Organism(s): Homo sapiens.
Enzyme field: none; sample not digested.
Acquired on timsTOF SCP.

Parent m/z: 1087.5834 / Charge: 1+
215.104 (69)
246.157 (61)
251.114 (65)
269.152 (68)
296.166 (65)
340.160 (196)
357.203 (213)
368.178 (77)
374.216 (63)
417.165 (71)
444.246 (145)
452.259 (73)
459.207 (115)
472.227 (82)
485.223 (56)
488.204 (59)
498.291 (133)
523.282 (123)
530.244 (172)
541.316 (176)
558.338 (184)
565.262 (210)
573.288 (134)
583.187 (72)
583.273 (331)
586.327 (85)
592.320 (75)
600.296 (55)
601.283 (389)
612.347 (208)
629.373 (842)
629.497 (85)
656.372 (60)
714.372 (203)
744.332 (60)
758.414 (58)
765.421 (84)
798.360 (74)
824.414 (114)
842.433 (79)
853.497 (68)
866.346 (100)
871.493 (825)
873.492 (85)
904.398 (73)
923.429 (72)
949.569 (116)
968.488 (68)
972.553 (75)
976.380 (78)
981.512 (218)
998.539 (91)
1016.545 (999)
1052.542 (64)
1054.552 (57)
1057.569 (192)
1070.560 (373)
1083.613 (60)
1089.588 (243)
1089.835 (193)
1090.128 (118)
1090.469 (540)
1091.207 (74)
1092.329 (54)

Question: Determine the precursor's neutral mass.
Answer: 1086.576 Da, the result of (m/z minus 1.00728) times 1.

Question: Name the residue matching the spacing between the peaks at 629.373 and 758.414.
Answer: Spacing 129.041 -> glutamate (E), residue mass 129.043.

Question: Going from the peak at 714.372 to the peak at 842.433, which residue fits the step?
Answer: Difference 128.061, in line with glutamine (Q) (residue mass 128.059).

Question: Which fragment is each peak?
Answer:
629.37 → y6
871.49 → y8
601.28 → b6
1070.56 → prec-NH3
583.27 → b6-H2O
981.51 → b9-NH3
612.35 → y6-NH3
714.37 → b7
558.34 → y5
541.32 → y5-NH3
530.24 → b5
573.29 → a6
459.21 → b4
824.41 → b8-H2O
998.54 → b9
842.43 → b8
853.50 → y8-H2O
374.22 → y3
246.16 → y2
758.41 → y7

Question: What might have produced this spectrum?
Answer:
  SELEAALQRA	99%

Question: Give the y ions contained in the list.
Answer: y2, y3, y5, y6, y7 and y8.